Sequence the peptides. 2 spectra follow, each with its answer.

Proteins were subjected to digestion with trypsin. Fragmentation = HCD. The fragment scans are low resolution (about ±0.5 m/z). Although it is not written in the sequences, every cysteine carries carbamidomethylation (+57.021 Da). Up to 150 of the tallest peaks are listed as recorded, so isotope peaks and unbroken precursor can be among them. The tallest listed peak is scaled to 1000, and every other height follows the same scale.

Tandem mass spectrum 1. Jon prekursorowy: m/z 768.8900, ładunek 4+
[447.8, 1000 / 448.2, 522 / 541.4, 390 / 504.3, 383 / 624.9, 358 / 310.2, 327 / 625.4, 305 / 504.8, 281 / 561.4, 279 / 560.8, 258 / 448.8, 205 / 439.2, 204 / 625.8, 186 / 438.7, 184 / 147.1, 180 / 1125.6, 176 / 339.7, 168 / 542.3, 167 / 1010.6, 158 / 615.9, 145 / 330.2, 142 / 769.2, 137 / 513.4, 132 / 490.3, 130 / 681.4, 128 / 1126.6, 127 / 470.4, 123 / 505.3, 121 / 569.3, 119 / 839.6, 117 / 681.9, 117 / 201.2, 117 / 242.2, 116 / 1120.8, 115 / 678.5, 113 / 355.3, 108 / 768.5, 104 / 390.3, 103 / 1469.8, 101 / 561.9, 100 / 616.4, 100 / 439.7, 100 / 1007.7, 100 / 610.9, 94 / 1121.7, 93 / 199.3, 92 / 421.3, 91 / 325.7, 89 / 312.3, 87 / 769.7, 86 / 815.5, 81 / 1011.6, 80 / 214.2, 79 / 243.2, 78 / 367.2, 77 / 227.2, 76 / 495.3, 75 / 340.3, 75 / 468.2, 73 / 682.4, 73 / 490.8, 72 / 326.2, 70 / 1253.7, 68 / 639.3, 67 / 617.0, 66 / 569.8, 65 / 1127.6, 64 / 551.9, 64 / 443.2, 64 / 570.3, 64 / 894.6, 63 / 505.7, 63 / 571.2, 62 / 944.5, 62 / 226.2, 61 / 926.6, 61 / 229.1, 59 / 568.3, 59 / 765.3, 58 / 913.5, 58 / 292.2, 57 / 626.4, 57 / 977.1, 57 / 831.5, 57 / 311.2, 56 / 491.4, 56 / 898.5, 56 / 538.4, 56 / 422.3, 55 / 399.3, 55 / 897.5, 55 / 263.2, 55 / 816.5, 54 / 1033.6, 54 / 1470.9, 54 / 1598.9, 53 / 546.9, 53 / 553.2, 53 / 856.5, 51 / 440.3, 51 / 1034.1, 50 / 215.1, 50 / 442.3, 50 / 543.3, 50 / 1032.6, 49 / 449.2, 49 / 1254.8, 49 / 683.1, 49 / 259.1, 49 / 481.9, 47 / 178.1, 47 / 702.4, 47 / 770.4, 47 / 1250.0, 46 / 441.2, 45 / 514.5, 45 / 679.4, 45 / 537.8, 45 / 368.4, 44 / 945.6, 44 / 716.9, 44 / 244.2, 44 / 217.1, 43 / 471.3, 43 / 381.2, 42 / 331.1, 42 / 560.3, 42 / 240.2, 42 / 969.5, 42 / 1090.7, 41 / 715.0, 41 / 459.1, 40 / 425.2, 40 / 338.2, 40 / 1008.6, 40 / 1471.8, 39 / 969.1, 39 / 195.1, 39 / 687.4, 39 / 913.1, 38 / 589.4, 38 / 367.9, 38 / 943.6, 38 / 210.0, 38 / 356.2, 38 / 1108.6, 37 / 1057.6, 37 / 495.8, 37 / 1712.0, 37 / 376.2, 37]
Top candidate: RLEAAHTDLLQLLESEKDLEEAEEYK
Confidence: 0.99
Fragment ions:
mz,ion
447.8,b8(2+)
541.4,b5
504.3,b9(2+)
624.9,b11(2+)
310.2,y2
560.8,b10(2+)
439.2,y3
147.1,y1
1125.6,y9
339.7,b6(2+)
542.3,b5+i
1010.6,y8
513.4,a5
681.4,b12(2+)
1126.6,y9+i
470.4,b4
242.2,a2
1120.8,b10
678.5,b6
390.3,b7(2+)
1469.8,y12
1007.7,b9
1121.7,b10+i
421.3,y3-18
1011.6,y8+i
639.3,y5
894.6,b8
568.3,y4
292.2,y2-18
977.1,y16(2+)
399.3,b3
897.5,y7
1033.6,y17(2+)
1470.9,y12+i
1598.9,y13
856.5,y14(2+)
679.4,b6+i
471.3,b4+i
1008.6,b9+i
913.1,y15(2+)
1108.6,y9-17

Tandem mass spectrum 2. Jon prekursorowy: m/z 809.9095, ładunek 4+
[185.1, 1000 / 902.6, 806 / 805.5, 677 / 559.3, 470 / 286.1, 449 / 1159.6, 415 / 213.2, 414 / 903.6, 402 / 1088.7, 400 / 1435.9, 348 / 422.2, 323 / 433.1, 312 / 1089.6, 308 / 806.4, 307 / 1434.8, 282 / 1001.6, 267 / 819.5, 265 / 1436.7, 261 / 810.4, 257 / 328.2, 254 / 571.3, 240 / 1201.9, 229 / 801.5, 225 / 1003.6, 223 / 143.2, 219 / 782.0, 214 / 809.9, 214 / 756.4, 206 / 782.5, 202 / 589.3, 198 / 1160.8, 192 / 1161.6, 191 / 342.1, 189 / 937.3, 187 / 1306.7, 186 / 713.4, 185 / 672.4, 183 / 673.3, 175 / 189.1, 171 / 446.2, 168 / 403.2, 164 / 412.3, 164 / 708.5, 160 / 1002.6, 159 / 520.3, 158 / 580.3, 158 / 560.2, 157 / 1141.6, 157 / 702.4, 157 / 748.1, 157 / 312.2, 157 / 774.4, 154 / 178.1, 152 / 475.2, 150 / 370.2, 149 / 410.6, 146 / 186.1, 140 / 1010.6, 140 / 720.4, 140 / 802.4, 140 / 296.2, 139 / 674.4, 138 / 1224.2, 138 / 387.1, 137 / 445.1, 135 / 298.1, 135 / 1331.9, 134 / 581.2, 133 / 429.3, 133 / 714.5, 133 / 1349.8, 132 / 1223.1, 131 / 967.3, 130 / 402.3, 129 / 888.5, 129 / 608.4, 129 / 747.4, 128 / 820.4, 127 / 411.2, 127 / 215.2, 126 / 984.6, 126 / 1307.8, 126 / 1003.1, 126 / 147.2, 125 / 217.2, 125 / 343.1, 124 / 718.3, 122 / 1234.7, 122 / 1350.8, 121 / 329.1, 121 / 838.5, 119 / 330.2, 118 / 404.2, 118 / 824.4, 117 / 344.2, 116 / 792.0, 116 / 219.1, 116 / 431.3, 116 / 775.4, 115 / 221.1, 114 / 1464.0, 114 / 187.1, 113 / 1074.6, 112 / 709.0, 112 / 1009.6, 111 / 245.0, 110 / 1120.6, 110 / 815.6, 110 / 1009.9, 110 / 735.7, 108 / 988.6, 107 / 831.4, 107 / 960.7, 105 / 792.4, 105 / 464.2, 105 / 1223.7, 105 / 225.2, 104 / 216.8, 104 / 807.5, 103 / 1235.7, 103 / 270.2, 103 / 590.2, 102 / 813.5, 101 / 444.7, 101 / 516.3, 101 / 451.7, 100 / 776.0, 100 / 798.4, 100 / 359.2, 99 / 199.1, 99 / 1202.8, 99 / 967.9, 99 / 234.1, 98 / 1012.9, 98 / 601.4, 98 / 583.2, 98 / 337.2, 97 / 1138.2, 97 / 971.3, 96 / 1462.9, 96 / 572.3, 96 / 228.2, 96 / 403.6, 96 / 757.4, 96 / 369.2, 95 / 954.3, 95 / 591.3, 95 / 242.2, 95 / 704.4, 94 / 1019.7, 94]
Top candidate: VLDTFSEGLKQLDDLKGAFASLSELHCDK
Confidence: 0.99
Fragment ions:
mz,ion
185.1,a2
805.5,precursor-18(4+)
559.3,y4
1159.6,y10
213.2,b2
1088.7,y9
422.2,y3
1089.6,y9+i
1434.8,y13
1001.6,y8
328.2,b3
801.5,y6
1160.8,y10+i
1306.7,y11
672.4,y5
1002.6,y8+i
560.2,y4+i
774.4,b7-18
802.4,y6+i
429.3,b4
1223.1,y22(2+)
888.5,y7
1307.8,y11+i
147.2,y1
792.4,b7
1138.2,y20(2+)